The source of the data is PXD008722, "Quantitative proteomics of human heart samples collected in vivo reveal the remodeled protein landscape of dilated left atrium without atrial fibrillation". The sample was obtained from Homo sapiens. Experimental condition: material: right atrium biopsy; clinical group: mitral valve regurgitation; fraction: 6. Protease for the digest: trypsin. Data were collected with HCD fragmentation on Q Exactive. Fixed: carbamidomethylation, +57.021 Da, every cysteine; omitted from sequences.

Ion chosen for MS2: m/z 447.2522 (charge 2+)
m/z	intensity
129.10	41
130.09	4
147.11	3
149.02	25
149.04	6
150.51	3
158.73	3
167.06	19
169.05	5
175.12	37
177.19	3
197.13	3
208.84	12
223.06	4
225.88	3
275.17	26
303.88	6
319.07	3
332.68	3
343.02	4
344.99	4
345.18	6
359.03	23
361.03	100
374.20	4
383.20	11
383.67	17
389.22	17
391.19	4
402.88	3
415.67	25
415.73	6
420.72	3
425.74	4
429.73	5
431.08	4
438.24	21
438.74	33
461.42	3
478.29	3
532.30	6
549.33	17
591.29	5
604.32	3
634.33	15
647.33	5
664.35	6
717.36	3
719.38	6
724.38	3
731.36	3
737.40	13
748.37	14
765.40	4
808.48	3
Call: KTDAFRR - secure, 99%
Monoisotopic mass: 892.4879 Da; Mass error: +2.2 ppm; Backbone bonds with an ion: 5 of 6; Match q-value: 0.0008; Residues the ladder does not order: F5-R6
Annotation:
- y1, 175.12
- y4(2+), 275.17
- y5(2+), 332.68
- b3, 345.18
- y6-H2O(2+), 374.20
- y6(2+), 383.20
- precursor-H2O(2+), 438.24
- precursor-NH3(2+), 438.74
- y3, 478.29
- y4-NH3, 532.30
- y4, 549.33
- y5-NH3, 647.33
- y5, 664.35
- b6, 719.38
- y6-NH3, 748.37
- y6, 765.40